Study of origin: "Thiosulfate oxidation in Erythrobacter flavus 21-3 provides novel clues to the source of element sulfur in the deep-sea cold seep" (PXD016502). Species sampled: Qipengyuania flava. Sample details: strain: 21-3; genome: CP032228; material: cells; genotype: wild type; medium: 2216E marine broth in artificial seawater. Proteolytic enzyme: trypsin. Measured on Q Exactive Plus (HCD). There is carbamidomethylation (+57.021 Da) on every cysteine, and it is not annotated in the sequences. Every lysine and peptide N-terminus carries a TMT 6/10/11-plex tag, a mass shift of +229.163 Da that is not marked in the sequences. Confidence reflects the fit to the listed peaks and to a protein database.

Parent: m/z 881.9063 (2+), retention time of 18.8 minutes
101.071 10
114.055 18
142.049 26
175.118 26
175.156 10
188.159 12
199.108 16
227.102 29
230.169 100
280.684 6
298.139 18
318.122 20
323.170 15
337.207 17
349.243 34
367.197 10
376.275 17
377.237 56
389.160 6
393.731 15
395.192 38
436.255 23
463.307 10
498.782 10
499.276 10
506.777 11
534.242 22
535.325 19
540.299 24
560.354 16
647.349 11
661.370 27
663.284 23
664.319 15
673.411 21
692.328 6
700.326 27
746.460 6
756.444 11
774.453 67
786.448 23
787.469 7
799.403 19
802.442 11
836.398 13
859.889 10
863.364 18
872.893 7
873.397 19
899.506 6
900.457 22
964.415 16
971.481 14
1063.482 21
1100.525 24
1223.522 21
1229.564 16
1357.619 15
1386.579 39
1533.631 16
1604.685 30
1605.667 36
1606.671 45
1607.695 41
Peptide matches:
#1 FYCVTAEEQACR (99%)
Mods: only the fixed ones | Elemental formula: C72[13C]4H116N19[15N]O24S2 | Calculated mass: 1761.8017 Da | Precursor error: -2.1 ppm | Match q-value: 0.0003 | Observed mass: 1761.798 Da | Residues whose order the peaks leave open: A10-C11
Assignments:
101.071  imm. Q
175.118  y1
230.169  intact tag
318.122  y2-NH3
349.243  a1
377.237  b1
389.160  y3-NH3
534.242  y4
540.299  b2
663.284  y5
700.326  b3
799.403  b4
863.364  y7
872.893  p-H2O^2
873.397  p-NH3^2
900.457  b5
964.415  y8
971.481  b6
1063.482  y9
1100.525  b7
1223.522  y10
1229.564  b8
1357.619  b9
1386.579  y11